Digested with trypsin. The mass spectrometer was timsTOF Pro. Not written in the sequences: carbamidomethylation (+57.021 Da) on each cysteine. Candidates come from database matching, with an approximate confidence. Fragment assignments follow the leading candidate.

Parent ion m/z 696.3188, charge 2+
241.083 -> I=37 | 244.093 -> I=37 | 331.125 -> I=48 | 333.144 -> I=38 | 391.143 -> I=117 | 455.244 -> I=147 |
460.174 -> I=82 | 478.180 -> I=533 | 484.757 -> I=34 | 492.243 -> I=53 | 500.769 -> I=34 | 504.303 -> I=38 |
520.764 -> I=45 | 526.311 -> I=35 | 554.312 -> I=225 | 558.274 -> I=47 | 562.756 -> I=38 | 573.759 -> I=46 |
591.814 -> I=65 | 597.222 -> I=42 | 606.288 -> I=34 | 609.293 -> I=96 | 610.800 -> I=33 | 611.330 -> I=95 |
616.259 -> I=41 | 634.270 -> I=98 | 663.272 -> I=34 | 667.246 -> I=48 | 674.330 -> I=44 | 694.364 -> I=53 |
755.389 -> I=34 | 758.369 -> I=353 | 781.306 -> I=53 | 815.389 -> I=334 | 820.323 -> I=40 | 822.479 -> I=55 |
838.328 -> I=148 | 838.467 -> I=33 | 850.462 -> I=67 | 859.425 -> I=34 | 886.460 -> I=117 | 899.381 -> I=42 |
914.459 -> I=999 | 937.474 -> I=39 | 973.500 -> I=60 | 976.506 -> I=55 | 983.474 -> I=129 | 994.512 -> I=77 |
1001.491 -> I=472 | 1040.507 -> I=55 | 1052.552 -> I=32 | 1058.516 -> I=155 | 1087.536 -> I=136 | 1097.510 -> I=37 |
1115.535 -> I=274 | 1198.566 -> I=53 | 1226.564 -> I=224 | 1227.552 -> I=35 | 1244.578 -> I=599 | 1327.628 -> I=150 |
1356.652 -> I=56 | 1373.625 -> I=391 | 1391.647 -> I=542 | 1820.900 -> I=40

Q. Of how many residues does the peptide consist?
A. Residues: 14.

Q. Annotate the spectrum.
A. 244.093 internal-GGE, 331.125 internal-SGGE, 391.143 y4, 455.244 b4, 460.174 y5-H2O, 478.180 y5, 492.243 b10-H2O(2+), 554.312 b5, 558.274 b12(2+), 611.330 b6, 616.259 y7-H2O, 634.270 y7, 758.369 b7, 781.306 y8, 815.389 b8, 820.323 y9-H2O, 838.328 y9, 850.462 b9-CH4SO, 886.460 a9, 914.459 b9, 973.500 a10, 983.474 b10-H2O, 994.512 b11-CH4SO, 1001.491 b10, 1040.507 b11-H2O, 1058.516 b11, 1087.536 a12, 1115.535 b12, 1226.564 b13-H2O, 1244.578 b13

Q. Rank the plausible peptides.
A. GIHFVGM(+15.99)GVSGGEE
Match confidence: 0.99

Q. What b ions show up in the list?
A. b4, b5, b6, b7, b8, b9, b10, b11, b12 and b13.

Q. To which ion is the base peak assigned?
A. mz=914.459; ion=b9; description=the first 9 residues (GIHFVGMGV), charge 1+